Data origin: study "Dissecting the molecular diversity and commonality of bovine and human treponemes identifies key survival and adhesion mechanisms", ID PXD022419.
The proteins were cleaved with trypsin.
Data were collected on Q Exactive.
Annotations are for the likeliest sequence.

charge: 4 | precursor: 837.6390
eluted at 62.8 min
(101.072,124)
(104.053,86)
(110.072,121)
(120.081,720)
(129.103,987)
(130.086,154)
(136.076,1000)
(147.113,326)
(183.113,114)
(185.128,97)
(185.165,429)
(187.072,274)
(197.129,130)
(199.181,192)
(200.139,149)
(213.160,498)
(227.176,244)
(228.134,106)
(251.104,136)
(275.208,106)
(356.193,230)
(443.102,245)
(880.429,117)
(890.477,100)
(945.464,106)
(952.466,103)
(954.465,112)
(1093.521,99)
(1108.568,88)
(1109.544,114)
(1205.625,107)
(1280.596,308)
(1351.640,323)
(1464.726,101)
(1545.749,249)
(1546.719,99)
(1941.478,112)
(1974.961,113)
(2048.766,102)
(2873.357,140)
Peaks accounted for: 147.11 = y1 | 275.21 = y2 | 1108.57 = y10 | 1545.75 = y14 | 880.43 = y16²⁺ | 187.07 = b2 | 129.10 = y1-H2O | 130.09 = y1-NH3 | 945.46 = y17-NH3²⁺ | 104.05 = M immonium | 110.07 = H immonium | 120.08 = F immonium | 136.08 = Y immonium
Candidate: ADAEM[Oxidation]MNITGIDYFTLGNHEFDTGNEGLKK
How sure: 30%
Competing matches: ADAEMM[Oxidation]NITGIDYFTLGNHEFDTGNEGLKK (30%); anything else (40%)
Localization is not certain.
Neutral mass: 3346.527 Da